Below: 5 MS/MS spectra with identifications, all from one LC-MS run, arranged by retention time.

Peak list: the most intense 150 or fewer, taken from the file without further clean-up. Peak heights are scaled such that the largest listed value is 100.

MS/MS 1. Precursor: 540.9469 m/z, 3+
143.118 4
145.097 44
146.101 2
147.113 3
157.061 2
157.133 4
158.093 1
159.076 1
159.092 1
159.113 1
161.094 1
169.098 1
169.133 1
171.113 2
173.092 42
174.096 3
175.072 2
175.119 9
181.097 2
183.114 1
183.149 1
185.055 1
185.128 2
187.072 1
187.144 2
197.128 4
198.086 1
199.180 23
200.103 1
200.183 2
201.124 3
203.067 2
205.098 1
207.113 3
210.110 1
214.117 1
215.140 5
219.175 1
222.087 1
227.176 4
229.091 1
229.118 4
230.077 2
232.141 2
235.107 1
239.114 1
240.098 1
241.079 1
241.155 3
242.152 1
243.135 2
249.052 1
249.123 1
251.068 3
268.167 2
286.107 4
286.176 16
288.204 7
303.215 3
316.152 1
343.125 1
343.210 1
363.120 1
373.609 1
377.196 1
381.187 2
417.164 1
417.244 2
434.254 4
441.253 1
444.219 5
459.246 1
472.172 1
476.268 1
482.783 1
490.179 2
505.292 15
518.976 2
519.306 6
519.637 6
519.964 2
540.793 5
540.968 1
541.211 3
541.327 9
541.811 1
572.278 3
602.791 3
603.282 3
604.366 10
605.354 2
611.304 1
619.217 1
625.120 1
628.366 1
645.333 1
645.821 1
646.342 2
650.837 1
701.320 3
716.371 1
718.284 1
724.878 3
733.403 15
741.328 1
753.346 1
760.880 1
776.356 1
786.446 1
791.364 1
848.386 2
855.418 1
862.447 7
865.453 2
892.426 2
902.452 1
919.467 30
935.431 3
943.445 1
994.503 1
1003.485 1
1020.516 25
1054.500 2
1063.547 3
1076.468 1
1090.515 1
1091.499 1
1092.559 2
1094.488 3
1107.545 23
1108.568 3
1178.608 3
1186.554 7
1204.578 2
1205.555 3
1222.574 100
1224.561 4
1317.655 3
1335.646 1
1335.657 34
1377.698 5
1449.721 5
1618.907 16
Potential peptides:
* TALIN(deam)STGEEVAMRK (confidence 99%)
Mods: deamidation on N5
Matched intensity: 68%
Cleavages seen: 13 of 14
Precursor neutral mass: 1619.819 Da
Fragment annotation:
- 147.11: y1
- 303.22: y2
- 434.25: y3
- 505.29: y4
- 604.37: y5
- 733.40: y6
- 862.45: y7
- 919.47: y8
- 1020.52: y9
- 1107.55: y10
- 1222.57: y11
- 1335.66: y12
- 724.88: y13++
- 173.09: b2
- 286.18: b3
- 716.37: y6-NH3
- 1003.49: y9-NH3
- 1090.52: y10-NH3
- 1205.56: y11-NH3
- 602.79: y11-H2O++
- 603.28: y11-NH3++
- 1317.66: y12-H2O
- 268.17: b3-H2O
- 145.10: a2
- 143.12: int. VA-CO
- 157.13: int. AL-CO
- 159.08: int. TG
- 171.11: int. VA
- 175.07: int. N(deam)S-CO
- 185.06: int. N(deam)S-H2O
- 185.13: int. AL
- 187.07: int. GE
- 199.18: int. LI-CO
- 201.12: int. IN(deam)-CO
- 203.07: int. N(deam)S
- 227.18: int. LI
- 229.12: int. IN(deam)
- 316.15: int. IN(deam)S
- 417.16: int. TGEE
- 146.10: a2 isotope
- 174.10: b2 isotope
- 200.18: int. LI-CO isotope

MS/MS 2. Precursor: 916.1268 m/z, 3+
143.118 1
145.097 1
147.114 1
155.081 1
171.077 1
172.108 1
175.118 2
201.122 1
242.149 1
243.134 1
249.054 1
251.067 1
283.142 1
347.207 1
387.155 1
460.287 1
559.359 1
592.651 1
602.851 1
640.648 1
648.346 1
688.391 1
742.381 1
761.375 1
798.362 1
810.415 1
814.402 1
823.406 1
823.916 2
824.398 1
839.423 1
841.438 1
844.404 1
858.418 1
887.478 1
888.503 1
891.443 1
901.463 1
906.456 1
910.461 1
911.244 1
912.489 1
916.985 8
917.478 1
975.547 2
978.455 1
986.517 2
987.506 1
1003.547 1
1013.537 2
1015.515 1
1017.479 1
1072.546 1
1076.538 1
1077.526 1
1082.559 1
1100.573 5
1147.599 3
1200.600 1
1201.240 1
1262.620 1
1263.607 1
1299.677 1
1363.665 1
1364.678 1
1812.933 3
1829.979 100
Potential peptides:
* LQLDRSQATSPGQTN(deam)GDSSLEVLATR as its M+1 isotope (confidence 90%)
Mods: deamidation on N15
Matched intensity: 16%
Cleavages seen: 15 of 25
Precursor neutral mass: 2745.359 Da (M+1 peak)
Fragment annotation:
- 175.12: y1
- 347.21: y3
- 460.29: y4
- 559.36: y5
- 688.39: y6
- 888.50: y8
- 975.55: y9
- 1147.60: y11
- 1262.62: y12
- 1363.67: y13
- 823.41: y16++
- 242.15: b2
- 841.44: b7
- 912.49: b8
- 1013.54: b9
- 1100.57: b10
- 742.38: b14++
- 1072.55: y10-H2O
- 814.40: y16-H2O++
- 858.42: y17-NH3++
- 1082.56: b10-H2O
- 1364.68: y13 isotope

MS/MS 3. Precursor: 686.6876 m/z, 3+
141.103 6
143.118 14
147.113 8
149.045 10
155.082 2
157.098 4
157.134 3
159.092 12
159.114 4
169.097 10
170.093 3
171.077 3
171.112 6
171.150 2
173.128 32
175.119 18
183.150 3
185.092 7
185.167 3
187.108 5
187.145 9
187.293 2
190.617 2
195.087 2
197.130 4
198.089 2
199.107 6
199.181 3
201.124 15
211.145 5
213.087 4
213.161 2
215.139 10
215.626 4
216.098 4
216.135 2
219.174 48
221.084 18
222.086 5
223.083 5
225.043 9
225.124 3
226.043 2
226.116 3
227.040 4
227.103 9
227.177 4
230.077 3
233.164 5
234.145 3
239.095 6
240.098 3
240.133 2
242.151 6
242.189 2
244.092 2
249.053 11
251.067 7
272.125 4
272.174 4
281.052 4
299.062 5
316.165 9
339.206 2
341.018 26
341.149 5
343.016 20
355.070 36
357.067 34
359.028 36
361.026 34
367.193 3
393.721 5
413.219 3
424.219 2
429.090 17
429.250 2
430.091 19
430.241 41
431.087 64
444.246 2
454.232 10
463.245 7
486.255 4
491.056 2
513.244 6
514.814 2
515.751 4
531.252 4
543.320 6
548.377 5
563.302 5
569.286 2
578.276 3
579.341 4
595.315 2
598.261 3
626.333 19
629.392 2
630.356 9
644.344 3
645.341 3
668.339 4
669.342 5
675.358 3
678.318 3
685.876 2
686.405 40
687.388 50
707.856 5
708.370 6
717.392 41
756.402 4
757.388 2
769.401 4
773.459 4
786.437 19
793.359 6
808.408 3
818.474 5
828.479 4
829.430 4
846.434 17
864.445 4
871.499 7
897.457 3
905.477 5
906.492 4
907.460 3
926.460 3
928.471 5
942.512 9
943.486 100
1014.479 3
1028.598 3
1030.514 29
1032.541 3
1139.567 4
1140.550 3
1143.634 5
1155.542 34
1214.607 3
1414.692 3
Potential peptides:
* GGTPAFLPSSLSPQ(deam)SSLPASR (confidence 99%)
Mods: deamidation on Q14
Matched intensity: 26%
Cleavages seen: 11 of 20
Precursor neutral mass: 2057.041 Da
Fragment annotation:
- 175.12: y1
- 430.24: y4
- 215.63: y4++
- 543.32: y5
- 630.36: y6
- 717.39: y7
- 846.43: y8
- 943.49: y9
- 1030.51: y10
- 707.86: y14++
- 216.10: b3
- 531.25: b6
- 644.34: b7
- 316.17: y3-NH3
- 413.22: y4-NH3
- 926.46: y9-NH3
- 463.25: y9-H2O++
- 563.30: y11-H2O++
- 829.43: y16-NH3++
- 864.45: y17-H2O++
- 198.09: b3-H2O
- 513.24: b6-H2O
- 626.33: b7-H2O
- 897.46: b10-H2O
- 272.13: int. PSS
- 429.25: int. PAFL

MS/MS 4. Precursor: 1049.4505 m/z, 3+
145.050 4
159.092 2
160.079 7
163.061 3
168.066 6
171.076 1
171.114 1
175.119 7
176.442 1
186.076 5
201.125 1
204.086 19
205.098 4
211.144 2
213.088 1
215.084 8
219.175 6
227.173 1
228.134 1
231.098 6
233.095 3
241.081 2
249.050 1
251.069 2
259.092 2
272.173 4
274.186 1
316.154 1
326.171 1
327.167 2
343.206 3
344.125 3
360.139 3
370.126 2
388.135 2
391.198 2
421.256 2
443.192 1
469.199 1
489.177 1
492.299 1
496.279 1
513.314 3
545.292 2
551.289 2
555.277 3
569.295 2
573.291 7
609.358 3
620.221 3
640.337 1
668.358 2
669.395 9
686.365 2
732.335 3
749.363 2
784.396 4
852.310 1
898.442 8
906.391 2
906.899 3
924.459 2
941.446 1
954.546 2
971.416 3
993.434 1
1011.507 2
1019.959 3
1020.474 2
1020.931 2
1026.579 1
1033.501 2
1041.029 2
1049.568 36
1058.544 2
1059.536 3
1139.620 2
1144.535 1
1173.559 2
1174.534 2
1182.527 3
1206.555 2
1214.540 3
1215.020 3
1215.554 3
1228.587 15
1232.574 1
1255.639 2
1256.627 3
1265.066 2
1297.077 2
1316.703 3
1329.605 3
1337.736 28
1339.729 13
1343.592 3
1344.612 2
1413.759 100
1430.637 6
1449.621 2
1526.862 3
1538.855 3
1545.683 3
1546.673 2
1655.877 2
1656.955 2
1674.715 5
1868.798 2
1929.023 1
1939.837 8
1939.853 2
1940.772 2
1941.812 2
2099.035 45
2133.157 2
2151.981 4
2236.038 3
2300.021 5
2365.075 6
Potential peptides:
* MTEEEVEM(ox)LVAGHEDSN(deam)GC(cam)INYEAFVR (confidence 99%)
Mods: oxidation on M8, deamidation on N17 and carbamidomethylation on C19
Matched intensity: 19%
Cleavages seen: 20 of 26
Precursor neutral mass: 3145.330 Da
Fragment annotation:
- 175.12: y1
- 274.19: y2
- 421.26: y3
- 492.30: y4
- 784.40: y6
- 898.44: y7
- 1011.51: y8
- 1228.59: y10
- 1343.59: y11
- 1430.64: y12
- 1545.68: y13
- 1674.72: y14
- 906.39: y15++
- 1868.80: y16
- 1939.84: y17
- 1019.96: y18++
- 2151.98: y19
- 1214.54: y21++
- 233.10: b2
- 620.22: b5
- 1182.53: y21-CH4SO++
- 215.08: b2-H2O
- 344.13: b3-H2O
- 205.10: a2
- 906.90: y15++ isotope

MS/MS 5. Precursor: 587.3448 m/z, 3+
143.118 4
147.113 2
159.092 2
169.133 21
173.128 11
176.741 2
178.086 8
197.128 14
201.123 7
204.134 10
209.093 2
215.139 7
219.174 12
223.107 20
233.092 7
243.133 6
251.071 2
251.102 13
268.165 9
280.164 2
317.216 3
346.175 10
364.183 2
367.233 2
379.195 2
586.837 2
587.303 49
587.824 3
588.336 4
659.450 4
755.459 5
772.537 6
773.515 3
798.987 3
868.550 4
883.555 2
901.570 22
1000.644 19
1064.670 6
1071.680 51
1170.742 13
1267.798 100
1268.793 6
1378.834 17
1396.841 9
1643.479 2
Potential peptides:
* YSLEPVAVELK(me)SLLGK (confidence 85%)
Mods: methylation on K11
Matched intensity: 79%
Cleavages seen: 13 of 15
Precursor neutral mass: 1759.013 Da
Fragment annotation:
- 147.11: y1
- 204.13: y2
- 317.22: y3
- 659.45: y6
- 772.54: y7
- 901.57: y8
- 1000.64: y9
- 1071.68: y10
- 1170.74: y11
- 1267.80: y12
- 1396.84: y13
- 755.46: y14++
- 798.99: y15++
- 251.10: b2
- 364.18: b3
- 883.56: y8-H2O
- 1378.83: y13-H2O
- 233.09: b2-H2O
- 346.18: b3-H2O
- 223.11: a2
- 169.13: int. PV-CO
- 173.13: int. SL-CO
- 197.13: int. PV
- 201.12: int. SL
- 215.14: int. LE-CO
- 243.13: int. LE
- 268.17: int. PVA
- 367.23: int. PVAV
- 1268.79: y12 isotope

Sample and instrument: Derived from Homo sapiens. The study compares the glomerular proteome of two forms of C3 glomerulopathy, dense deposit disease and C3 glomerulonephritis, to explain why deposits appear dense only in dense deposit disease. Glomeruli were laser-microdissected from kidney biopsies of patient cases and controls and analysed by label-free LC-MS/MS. Recorded for this sample: material: laser-microdissected glomeruli (FFPE kidney biopsy); clinical group: C3 glomerulonephritis. Protein digestion was performed with trypsin.